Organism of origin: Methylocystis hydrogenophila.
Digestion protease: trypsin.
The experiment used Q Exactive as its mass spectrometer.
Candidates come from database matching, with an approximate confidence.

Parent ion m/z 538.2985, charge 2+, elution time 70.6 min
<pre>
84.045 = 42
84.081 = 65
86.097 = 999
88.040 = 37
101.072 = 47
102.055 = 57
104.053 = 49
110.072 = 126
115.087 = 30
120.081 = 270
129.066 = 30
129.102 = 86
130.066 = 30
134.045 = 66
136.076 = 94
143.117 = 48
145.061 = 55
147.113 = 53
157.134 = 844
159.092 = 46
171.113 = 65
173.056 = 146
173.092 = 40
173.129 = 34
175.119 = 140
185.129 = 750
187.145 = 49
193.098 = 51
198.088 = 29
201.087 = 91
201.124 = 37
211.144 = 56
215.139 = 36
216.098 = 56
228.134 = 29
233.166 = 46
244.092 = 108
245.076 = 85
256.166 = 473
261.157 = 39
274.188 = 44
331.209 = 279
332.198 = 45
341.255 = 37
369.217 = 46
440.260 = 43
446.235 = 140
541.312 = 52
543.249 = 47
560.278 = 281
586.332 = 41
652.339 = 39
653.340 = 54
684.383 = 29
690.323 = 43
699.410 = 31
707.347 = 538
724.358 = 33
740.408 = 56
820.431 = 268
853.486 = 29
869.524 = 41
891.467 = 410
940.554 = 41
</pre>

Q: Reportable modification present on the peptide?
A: No reportable modification.

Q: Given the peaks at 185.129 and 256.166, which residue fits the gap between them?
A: A residue mass of 71.037, that of alanine (A), matches the observed gap of 71.037.

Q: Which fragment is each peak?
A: 86.097 is imm(L/I); 157.134 is a2; 185.129 is b2; 707.347 is y6; 256.166 is b3; 891.467 is y8; 560.278 is y5; 331.209 is y3; 120.081 is imm(F); 820.431 is y7; 173.056 is internal DG; 175.119 is y1; 446.235 is y4; 145.061 is internal DG-CO; 543.249 is y5-NH3; 233.166 is internal LF-CO; 332.198 is internal ALF; 274.188 is y2; 690.323 is y6-NH3; 261.157 is internal LF; 88.040 is imm(D)

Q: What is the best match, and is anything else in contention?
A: ALALFNDGVR
Estimated probability: 0.99

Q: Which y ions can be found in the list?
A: y1, y2, y3, y4, y5, y6, y7 and y8.

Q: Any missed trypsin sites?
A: Count: 0.

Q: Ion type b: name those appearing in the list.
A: b2 and b3.